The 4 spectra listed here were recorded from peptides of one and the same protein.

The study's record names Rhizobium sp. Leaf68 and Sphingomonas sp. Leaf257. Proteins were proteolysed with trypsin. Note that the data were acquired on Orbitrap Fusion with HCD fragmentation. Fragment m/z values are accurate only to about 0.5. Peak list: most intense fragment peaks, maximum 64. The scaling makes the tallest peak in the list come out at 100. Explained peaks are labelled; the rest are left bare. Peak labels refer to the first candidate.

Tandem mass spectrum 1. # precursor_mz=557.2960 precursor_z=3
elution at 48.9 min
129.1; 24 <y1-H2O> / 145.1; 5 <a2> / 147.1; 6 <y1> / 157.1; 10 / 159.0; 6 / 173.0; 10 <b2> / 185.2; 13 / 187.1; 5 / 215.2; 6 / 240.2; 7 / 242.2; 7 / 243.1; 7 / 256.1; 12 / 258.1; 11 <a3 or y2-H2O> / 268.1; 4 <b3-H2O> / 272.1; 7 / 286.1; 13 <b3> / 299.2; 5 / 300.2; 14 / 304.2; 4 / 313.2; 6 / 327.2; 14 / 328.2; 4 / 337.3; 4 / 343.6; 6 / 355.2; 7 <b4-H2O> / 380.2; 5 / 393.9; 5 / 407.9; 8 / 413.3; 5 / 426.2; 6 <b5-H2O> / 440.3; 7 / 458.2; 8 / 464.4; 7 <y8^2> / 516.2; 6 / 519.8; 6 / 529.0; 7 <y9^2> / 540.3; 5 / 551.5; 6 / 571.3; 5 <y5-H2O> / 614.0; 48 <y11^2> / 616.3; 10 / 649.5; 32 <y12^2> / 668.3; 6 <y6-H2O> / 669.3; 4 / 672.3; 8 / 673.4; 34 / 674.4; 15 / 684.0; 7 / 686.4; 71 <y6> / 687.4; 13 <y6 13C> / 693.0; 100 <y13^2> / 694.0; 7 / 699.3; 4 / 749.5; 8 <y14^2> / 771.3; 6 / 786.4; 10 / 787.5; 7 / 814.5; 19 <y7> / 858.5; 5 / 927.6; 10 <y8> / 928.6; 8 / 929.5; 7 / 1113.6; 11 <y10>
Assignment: DGLSAIGEIKPGQQEK
Chance of being right: 99%

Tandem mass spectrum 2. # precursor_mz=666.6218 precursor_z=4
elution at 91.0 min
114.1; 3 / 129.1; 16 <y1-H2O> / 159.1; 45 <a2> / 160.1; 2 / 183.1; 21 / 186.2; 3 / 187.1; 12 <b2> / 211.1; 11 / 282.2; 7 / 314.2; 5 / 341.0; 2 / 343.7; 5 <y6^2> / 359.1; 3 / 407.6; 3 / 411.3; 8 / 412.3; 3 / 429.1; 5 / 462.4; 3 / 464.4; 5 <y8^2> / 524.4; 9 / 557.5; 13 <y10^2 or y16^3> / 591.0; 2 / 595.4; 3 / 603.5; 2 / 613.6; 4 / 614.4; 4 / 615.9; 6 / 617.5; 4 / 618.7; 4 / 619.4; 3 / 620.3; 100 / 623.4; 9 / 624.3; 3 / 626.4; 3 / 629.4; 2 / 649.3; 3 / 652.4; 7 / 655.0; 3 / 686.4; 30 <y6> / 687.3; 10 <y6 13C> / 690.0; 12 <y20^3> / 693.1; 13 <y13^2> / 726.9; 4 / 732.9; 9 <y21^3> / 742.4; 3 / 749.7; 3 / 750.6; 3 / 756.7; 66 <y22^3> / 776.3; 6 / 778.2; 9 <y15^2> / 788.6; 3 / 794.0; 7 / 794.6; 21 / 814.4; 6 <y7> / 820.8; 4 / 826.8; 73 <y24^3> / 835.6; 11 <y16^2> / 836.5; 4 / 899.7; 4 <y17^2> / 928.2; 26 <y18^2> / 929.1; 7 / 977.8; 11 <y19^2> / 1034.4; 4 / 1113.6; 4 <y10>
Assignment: SVPLAELVGKDGLSAIGEIKPGQQEK
Chance of being right: 99%

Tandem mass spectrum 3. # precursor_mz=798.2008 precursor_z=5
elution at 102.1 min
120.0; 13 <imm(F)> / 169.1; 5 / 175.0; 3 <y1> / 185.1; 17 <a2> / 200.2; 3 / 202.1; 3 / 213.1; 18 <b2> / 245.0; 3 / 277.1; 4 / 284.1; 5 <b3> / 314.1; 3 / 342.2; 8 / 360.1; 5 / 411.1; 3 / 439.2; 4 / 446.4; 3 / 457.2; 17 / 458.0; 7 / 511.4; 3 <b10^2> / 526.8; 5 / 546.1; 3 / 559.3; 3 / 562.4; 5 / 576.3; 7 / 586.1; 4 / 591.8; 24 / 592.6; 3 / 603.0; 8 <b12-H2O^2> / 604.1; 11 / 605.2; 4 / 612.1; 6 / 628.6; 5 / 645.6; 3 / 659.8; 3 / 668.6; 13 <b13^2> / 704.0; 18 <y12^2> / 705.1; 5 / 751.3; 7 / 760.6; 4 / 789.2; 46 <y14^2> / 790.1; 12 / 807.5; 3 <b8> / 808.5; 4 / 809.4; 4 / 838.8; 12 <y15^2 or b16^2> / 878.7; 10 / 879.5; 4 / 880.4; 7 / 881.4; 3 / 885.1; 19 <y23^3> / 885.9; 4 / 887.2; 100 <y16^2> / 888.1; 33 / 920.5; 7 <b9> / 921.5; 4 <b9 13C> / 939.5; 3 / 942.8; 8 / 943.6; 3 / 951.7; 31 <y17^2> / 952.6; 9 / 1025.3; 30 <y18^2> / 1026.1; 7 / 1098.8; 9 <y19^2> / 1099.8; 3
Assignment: IVALGHESITSNLPDEDFFEPVGIGTHFLYGGENRR
Chance of being right: 99%

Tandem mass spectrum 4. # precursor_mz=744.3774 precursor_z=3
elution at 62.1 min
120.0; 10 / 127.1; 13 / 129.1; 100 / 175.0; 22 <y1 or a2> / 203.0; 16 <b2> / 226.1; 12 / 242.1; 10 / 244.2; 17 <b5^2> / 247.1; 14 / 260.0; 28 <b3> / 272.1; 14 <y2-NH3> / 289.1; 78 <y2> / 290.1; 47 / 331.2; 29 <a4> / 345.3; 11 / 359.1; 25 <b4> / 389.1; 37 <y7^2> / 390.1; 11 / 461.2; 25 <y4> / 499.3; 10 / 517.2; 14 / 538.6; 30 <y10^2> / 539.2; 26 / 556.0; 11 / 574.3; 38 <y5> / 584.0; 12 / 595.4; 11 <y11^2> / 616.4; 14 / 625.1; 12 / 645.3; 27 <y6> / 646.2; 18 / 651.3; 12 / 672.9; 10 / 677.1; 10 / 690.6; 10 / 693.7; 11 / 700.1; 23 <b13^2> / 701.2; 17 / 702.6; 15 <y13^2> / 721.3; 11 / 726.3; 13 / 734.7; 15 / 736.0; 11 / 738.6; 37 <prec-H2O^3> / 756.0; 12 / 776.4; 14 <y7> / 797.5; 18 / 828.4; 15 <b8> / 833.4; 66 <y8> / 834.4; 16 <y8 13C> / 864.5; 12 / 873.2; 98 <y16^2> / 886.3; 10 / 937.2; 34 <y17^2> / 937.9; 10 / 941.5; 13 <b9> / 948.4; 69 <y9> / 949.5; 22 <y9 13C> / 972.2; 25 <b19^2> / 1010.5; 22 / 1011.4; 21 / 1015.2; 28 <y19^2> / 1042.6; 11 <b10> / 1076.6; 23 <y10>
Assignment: AMGVKPEDLTLKDGMAIGDNR
Chance of being right: 99%

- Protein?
  Xanthine dehydrogenase family protein molybdopterin-binding subunit (N4G62_02770, A0ABU5LM02, Sphingomonas sanguinis).

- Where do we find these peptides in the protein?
  IVALGHESITSNLPDEDFFEPVGIGTHFLYGGENRR (315-350), AMGVKPEDLTLKDGMAIGDNR (548-568), SVPLAELVGKDGLSAIGEIKPGQQEK (569-594), DGLSAIGEIKPGQQEK (579-594).

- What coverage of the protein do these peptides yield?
  covered=83; length=746 residues; coverage=11%